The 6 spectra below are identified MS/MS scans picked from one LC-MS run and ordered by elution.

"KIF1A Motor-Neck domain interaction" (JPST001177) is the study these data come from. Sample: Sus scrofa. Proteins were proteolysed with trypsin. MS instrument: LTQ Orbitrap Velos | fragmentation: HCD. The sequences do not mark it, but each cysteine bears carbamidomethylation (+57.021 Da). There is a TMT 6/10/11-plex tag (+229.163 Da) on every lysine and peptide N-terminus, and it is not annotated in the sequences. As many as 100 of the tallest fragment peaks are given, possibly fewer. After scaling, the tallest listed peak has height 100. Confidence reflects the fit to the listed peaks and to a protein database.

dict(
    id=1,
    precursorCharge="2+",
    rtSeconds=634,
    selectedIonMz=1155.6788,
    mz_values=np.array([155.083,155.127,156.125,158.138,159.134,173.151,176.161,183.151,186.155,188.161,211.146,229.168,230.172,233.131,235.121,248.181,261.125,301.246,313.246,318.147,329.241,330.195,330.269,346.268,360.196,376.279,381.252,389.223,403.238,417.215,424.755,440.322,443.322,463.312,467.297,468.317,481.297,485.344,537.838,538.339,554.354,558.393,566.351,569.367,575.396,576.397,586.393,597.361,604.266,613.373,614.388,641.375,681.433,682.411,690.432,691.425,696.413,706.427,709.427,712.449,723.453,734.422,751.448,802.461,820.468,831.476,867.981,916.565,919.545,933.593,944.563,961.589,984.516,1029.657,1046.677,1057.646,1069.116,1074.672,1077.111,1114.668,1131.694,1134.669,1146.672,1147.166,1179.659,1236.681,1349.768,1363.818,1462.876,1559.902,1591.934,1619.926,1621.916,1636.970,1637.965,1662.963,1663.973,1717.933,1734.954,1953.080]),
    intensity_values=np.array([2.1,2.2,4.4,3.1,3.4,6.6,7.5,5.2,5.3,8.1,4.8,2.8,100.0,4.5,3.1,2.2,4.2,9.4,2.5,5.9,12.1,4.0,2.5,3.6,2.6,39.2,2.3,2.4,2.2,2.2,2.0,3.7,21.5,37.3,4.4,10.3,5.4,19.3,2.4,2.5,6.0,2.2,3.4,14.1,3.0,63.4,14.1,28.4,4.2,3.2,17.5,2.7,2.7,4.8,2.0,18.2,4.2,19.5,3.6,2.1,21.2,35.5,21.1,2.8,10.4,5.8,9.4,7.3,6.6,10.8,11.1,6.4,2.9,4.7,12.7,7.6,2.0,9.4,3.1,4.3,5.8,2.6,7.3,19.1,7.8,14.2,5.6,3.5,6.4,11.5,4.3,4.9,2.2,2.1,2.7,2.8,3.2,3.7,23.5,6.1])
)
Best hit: VREHPLLGPYVEDLSK (confidence 0.99)
Calculated monoisotopic mass: 2309.3149 Da | Explained intensity: 76% | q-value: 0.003 | Neutral mass: 2309.343 Da | Residues whose order the peaks leave open: P5-L6, P9-Y10
Assignments:
376.279	y1
463.312	y2
576.397	y3
691.425	y4
820.468	y5
919.545	y6
1179.659	y8
1236.681	y9
1349.768	y10
1559.902	y12
329.241	b1
485.344	b2
614.388	b3
751.448	b4
961.589	b6
1074.672	b7
1131.694	b8
566.351	b8^2+
696.413	b10^2+
1619.926	b12
1734.954	b13
867.981	b13^2+
802.461	y5-H2O
468.317	b2-NH3
597.361	b3-NH3
734.422	b4-NH3
831.476	b5-NH3
944.563	b6-NH3
1057.646	b7-NH3
1114.668	b8-NH3
1717.933	b13-NH3
301.246	a1
586.393	a3
723.453	a4
933.593	a6
1046.677	a7
1591.934	a12
1146.672	parent-H2O^2+
1147.166	parent-NH3^2+
155.083	int(GP)
183.151	int(PL-CO)
211.146	int(PL)
233.131	int(PY-CO)
235.121	int(HP)
261.125	int(PY)
318.147	int(GPY)
360.196	int(PYV)
381.252	int(PLLG)
417.215	int(GPYV)
604.266	int(PYVED)
641.375	int(PLLGPY)
230.172	tag ion

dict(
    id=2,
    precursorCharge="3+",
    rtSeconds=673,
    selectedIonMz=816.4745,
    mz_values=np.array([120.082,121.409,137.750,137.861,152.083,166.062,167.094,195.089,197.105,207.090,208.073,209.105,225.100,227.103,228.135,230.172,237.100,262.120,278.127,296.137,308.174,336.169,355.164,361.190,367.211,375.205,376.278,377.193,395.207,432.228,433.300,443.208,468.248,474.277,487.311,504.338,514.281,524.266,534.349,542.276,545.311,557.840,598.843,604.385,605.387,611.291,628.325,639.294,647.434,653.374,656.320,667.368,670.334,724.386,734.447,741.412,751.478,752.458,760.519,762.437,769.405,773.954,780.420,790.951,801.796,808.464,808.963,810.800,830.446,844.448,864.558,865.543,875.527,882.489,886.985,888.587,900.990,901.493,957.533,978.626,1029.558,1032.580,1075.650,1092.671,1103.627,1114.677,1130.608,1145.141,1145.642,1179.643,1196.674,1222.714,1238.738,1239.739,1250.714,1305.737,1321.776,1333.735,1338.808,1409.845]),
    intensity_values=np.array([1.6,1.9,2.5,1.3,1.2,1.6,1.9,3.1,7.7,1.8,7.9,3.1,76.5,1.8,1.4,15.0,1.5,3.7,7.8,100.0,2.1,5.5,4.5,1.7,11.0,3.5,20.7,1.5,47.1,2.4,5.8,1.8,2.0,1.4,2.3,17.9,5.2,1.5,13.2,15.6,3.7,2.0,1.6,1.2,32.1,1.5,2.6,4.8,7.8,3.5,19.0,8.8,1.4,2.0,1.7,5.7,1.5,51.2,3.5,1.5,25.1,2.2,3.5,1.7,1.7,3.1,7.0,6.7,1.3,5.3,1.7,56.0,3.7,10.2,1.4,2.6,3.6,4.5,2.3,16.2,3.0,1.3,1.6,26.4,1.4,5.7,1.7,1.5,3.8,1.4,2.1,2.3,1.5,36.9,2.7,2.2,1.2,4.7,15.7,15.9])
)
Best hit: TGTYRQLFHPEQLITGK (confidence 0.90)
Calculated monoisotopic mass: 2446.3738 Da | Explained intensity: 15% | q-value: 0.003 | Neutral mass: 2446.402 Da | Residues whose order the peaks leave open: T1-R5, Q6-F8, P10-E11
Assignments:
376.278	y1
433.300	y2
534.349	y3
647.434	y4
760.519	y5
1114.677	y8
557.840	y8^2+
808.464	b5
1196.674	b8
598.843	b8^2+
1333.735	b9
667.368	b9^2+
780.420	b11^2+
844.448	b12^2+
900.990	b13^2+
957.533	b14^2+
1032.580	b7-NH3
1179.643	b8-NH3
1305.737	a9
810.800	parent-NH3^3+
120.082	Imm-F
230.172	tag ion
901.493	b13^2+ 13C

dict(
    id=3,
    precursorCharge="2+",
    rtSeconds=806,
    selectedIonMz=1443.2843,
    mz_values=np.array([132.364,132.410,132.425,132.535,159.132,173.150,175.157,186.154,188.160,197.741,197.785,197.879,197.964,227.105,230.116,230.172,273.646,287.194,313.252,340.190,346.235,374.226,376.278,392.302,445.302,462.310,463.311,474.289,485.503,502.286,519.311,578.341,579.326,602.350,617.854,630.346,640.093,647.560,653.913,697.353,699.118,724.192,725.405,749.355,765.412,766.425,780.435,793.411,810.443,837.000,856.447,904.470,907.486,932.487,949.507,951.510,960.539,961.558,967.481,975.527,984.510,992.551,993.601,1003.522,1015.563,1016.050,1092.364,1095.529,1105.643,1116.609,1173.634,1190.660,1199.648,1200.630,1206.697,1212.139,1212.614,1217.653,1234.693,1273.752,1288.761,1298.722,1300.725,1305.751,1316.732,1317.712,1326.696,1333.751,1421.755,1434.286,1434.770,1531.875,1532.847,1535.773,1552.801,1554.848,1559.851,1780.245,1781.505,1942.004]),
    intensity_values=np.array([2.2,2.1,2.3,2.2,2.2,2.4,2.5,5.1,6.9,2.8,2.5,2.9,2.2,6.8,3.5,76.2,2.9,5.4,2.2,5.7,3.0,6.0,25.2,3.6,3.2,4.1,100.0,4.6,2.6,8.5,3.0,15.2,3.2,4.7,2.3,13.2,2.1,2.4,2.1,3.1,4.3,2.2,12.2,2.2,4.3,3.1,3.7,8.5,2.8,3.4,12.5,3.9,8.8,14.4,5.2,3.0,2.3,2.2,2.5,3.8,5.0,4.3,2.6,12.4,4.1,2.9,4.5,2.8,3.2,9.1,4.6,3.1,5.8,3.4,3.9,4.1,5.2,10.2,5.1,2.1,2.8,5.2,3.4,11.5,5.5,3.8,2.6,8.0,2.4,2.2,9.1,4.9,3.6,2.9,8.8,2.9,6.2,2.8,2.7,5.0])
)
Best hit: GSQQYRALTVPELTQQMFDSK (confidence 0.99)
Calculated monoisotopic mass: 2884.5159 Da | Explained intensity: 69% | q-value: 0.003 | Neutral mass: 2884.554 Da | Residues whose order the peaks leave open: A7-T9, P11-E12, L13-Q15
Assignments:
376.278	y1
463.311	y2
578.341	y3
725.405	y4
856.447	y5
984.510	y6
1326.696	y9
1552.801	y11
287.194	b1
374.226	b2
502.286	b3
630.346	b4
793.411	b5
949.507	b6
1234.693	b9
1333.751	b10
1559.851	b12
780.435	b12^2+
1015.563	b16^2+
445.302	y2-H2O
967.481	y6-NH3
1535.773	y11-NH3
932.487	b6-NH3
1003.522	b7-NH3
1116.609	b8-NH3
1217.653	b9-NH3
1316.732	b10-NH3
346.235	a2
474.289	a3
602.350	a4
765.412	a5
1305.751	a10
1434.770	parent-NH3^2+
227.105	int(PE)
230.116	int(TQ)
340.190	int(PEL)
697.353	int(PELTQQ)
230.172	tag ion

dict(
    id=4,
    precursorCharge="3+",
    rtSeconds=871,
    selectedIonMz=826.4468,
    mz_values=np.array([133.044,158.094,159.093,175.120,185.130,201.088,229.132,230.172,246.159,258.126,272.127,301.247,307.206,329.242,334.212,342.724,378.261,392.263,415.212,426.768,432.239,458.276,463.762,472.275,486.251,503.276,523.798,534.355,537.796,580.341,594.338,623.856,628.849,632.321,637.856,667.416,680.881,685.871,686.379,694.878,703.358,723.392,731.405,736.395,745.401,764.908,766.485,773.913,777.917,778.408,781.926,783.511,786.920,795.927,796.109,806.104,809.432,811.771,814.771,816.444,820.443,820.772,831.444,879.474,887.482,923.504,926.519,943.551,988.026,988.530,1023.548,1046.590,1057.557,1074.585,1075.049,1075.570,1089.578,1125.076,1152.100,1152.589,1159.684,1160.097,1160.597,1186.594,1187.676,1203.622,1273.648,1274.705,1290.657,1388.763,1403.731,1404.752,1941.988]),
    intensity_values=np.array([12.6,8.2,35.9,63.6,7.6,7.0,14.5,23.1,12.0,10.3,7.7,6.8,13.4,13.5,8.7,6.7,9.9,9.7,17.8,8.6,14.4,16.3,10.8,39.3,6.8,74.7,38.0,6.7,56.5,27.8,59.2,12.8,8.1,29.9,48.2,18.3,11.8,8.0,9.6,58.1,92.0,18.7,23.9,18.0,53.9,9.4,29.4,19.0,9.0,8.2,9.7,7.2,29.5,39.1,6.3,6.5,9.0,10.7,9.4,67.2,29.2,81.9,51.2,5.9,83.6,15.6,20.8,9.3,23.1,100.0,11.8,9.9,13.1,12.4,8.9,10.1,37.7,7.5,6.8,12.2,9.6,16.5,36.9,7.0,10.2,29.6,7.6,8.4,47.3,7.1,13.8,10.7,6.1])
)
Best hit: VQRAVCMLSNTTAIAEAWAR (confidence 0.99)
Calculated monoisotopic mass: 2476.2882 Da | Explained intensity: 81% | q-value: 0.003 | Neutral mass: 2476.319 Da | Residues whose order the peaks leave open: Q2-R3
Assignments:
175.120	y1
246.159	y2
432.239	y3
503.276	y4
632.321	y5
703.358	y6
816.444	y7
887.482	y8
988.530	y9
1089.578	y10
1203.622	y11
1290.657	y12
1403.731	y13
1075.049	y19^2+
329.242	b1
307.206	b3^2+
342.724	b4^2+
783.511	b5
392.263	b5^2+
943.551	b6
472.275	b6^2+
1074.585	b7
537.796	b7^2+
1187.676	b8
594.338	b8^2+
1274.705	b9
637.856	b9^2+
694.878	b10^2+
745.401	b11^2+
795.927	b12^2+
831.444	b13^2+
923.504	b15^2+
988.026	b16^2+
1023.548	b17^2+
1152.100	b19^2+
158.094	y1-NH3
229.132	y2-NH3
415.212	y3-NH3
486.251	y4-NH3
1186.594	y11-NH3
667.416	b4-NH3
334.212	b4-NH3^2+
766.485	b5-NH3
926.519	b6-NH3
463.762	b6-NH3^2+
1057.557	b7-NH3
628.849	b9-H2O^2+
685.871	b10-H2O^2+
736.395	b11-H2O^2+
786.920	b12-H2O^2+
879.474	b14-NH3^2+
301.247	a1
1046.590	a7
820.443	parent-H2O^3+
820.772	parent-NH3^3+
185.130	int(AI)
201.088	int(AE)
258.126	int(AW)
272.127	int(AEA)
133.044	Imm-C(cam)
159.093	Imm-W
230.172	tag ion
686.379	b10-H2O^2+ 13C

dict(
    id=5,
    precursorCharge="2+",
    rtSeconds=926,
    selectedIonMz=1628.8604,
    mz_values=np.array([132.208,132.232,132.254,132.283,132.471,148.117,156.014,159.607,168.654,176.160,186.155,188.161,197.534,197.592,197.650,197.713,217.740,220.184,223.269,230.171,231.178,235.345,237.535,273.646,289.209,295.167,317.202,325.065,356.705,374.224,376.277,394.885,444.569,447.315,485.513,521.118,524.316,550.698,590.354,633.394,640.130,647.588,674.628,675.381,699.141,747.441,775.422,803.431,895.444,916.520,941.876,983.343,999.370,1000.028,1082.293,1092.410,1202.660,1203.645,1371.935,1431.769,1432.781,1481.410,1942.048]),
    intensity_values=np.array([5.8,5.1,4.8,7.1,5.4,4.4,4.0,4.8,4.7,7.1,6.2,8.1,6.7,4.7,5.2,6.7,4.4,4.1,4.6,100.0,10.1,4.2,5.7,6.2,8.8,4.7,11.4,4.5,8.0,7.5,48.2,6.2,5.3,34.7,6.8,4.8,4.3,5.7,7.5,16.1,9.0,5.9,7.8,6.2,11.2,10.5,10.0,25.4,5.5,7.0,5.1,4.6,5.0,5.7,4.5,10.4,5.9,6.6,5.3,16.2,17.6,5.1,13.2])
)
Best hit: SGPFGQIFRPDNFVFGQSGAGNNWAK (confidence 0.90)
Calculated monoisotopic mass: 3255.6620 Da | Explained intensity: 50% | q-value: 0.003 | Neutral mass: 3255.706 Da | Residues whose order the peaks leave open: P3-Q6, F8-D11, N12-N22
Assignments:
376.277	y1
447.315	y2
633.394	y3
747.441	y4
317.202	b1
374.224	b2
803.431	b6
916.520	b7
1431.769	b11
1202.660	b9-NH3
289.209	a1
230.171	tag ion
1432.781	b11 13C

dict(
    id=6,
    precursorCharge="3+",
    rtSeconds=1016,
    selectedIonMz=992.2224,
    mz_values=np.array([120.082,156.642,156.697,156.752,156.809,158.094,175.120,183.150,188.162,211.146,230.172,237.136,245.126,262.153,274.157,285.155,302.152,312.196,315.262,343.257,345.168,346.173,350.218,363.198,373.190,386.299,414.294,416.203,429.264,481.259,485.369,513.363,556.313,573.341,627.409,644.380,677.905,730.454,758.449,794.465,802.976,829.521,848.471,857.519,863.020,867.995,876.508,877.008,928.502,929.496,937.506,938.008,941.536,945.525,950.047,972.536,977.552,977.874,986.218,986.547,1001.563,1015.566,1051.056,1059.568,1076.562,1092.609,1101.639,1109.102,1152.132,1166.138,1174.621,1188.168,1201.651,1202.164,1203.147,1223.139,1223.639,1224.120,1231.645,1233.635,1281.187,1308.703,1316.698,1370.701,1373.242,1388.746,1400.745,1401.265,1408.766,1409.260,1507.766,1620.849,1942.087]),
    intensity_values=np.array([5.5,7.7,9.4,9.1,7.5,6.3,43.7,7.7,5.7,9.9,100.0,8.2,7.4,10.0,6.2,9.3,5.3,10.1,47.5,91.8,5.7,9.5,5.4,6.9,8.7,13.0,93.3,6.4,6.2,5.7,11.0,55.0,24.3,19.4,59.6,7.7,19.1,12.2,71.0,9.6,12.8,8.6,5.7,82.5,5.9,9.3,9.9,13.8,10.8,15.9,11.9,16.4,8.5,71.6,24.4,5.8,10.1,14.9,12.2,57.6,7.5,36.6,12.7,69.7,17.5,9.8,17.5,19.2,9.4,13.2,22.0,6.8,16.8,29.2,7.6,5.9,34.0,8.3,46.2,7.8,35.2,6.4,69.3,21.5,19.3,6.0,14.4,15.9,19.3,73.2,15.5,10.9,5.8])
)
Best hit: LAVNMVPFPRLHFFMPGFAPLTSR (confidence 0.99)
Calculated monoisotopic mass: 2973.6077 Da | Explained intensity: 81% | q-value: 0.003 | Neutral mass: 2973.645 Da | Residues whose order the peaks leave open: P7-F8, P9-R10, P20-L21
Assignments:
175.120	y1
262.153	y2
363.198	y3
573.341	y5
644.380	y6
848.471	y8
945.525	y9
1076.562	y10
1223.639	y11
1370.701	y12
1507.766	y13
1620.849	y14
937.506	y16^2+
1059.568	y18^2+
1109.102	y19^2+
1174.621	y20^2+
1231.645	y21^2+
1281.187	y22^2+
1316.698	y23^2+
343.257	b1
414.294	b2
513.363	b3
627.409	b4
758.449	b5
857.519	b6
1101.639	b8
677.905	b10^2+
802.976	b12^2+
876.508	b13^2+
950.047	b14^2+
1015.566	b15^2+
1092.609	b17^2+
1166.138	b18^2+
1201.651	b19^2+
158.094	y1-NH3
245.126	y2-NH3
346.173	y3-NH3
556.313	y5-NH3
928.502	y9-NH3
1051.056	y18-NH3^2+
1223.139	y21-NH3^2+
794.465	b12-NH3^2+
867.995	b13-NH3^2+
941.536	b14-NH3^2+
315.262	a1
386.299	a2
485.369	a3
730.454	a5
829.521	a6
986.218	parent-H2O^3+
986.547	parent-NH3^3+
183.150	int(PL-CO)
211.146	int(PL)
302.152	int(PGF)
312.196	int(PLT)
373.190	int(PGFA)
416.203	int(AVNM)
120.082	Imm-F
230.172	tag ion
877.008	b13^2+ 13C
938.008	y16^2+ 13C